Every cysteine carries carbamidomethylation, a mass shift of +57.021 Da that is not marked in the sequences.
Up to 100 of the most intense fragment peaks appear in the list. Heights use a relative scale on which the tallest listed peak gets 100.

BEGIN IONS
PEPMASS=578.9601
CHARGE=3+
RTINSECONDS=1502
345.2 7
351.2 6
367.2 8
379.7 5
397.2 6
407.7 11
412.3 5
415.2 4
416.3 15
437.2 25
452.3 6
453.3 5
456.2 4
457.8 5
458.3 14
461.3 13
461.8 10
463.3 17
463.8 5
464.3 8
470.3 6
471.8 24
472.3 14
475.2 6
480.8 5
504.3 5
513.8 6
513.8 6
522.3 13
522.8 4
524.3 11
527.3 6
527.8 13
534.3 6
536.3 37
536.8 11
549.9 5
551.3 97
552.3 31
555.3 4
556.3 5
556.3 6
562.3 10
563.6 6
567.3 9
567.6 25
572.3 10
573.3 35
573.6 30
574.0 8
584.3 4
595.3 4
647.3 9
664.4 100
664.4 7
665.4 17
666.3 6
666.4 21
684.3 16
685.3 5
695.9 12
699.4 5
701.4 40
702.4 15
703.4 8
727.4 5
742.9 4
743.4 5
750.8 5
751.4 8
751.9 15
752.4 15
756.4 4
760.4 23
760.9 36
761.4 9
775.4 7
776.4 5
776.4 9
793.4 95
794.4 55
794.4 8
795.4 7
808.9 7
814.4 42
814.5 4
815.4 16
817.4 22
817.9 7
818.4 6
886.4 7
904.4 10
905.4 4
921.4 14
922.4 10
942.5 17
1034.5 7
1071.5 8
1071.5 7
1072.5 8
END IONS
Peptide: TNEKVELQELNDRF
Reliability: high
PTMs: none; Molecular formula: C74H119N21O27; Error: +0.0 ppm; Backbone bonds with an ion: 11 of 13; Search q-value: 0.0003; Observed mass: 1733.858 Da; Termini: one end was not made by the enzyme
Peak identities:
437.2 y3
551.3 y4
664.4 y5
793.4 y6
921.4 y7
461.3 y7^2
1034.5 y8
695.9 y11^2
760.4 y12^2
817.4 y13^2
345.2 b3
572.3 b5
701.4 b6
814.4 b7
407.7 b7^2
942.5 b8
471.8 b8^2
1071.5 b9
536.3 b9^2
524.3 b13^3
534.3 y4-NH3
647.3 y5-NH3
775.4 y6-H2O
904.4 y7-NH3
456.2 b4-NH3
555.3 b5-NH3
684.3 b6-NH3
776.4 y6-NH3 or b13-H2O^2
573.3 precursor-H2O^3
552.3 y4+i
685.3 b6-NH3+i
702.4 b6+i
794.4 y6+i
905.4 y7-NH3+i
922.4 y7+i

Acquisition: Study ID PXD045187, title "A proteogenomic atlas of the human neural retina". The analysed material came from Homo sapiens. Experimental condition: material: neural retina; clinical group: healthy (no visual impairment). Protein cleavage by chymotrypsin. The instrument was timsTOF Pro 2. MS2 resolution: low (0.5 m/z tolerance).